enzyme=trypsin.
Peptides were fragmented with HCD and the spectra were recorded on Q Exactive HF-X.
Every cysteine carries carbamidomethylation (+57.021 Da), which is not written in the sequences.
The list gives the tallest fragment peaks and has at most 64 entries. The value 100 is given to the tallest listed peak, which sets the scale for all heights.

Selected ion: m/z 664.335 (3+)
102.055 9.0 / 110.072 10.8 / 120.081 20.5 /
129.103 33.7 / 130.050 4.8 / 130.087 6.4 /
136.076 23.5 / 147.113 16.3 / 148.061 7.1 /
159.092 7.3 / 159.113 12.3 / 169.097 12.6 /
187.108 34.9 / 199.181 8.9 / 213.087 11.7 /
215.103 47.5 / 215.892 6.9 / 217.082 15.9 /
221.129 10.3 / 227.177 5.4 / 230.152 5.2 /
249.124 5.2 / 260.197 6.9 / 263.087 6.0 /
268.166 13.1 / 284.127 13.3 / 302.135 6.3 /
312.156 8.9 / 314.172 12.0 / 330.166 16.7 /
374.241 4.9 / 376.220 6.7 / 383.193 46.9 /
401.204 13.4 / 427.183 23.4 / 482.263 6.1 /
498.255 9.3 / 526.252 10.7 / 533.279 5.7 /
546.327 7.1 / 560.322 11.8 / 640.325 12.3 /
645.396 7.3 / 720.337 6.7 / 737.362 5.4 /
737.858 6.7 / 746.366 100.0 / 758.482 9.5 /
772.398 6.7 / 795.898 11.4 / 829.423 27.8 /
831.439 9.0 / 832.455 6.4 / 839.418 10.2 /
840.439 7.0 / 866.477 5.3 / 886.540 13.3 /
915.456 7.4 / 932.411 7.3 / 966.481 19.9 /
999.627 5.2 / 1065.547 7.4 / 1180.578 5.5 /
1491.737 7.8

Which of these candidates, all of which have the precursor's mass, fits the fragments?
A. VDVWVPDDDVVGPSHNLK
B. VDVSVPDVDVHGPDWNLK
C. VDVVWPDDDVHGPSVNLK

VDVSVPDVDVHGPDWNLK, listed as B. Totals of matched b and y ions: 10 for A, 18 for B and 8 for C.

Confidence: firm, 99%
What each peak is: {"147.113": "y1", "260.197": "y2", "374.241": "y3", "560.322": "y4", "772.398": "y6", "829.423": "y7", "966.481": "y8", "1065.547": "y9", "533.279": "y9^2+", "1180.578": "y10", "640.325": "y11^2+", "1491.737": "y13", "746.366": "y13^2+", "795.898": "y14^2+", "839.418": "y15^2+", "215.103": "b2", "314.172": "b3", "401.204": "b4", "129.103": "y1-18", "130.087": "y1-17", "737.362": "y13-18^2+", "737.858": "y13-17^2+", "383.193": "b4-18", "482.263": "b5-18", "187.108": "a2", "213.087": "int PD", "284.127": "int DVS-18", "302.135": "int DVS", "312.156": "int VPD", "427.183": "int PDVD", "526.252": "int PDVDV", "110.072": "immonium H", "159.092": "immonium W"}
Probably co-isolated: SELIQLVAVTQK, 2+, precursor 664.89. Ions: b2 217.082, b3 330.166, y3 376.220, y5 546.327, y6 645.396, y7 758.482, y8 886.540, y9 999.627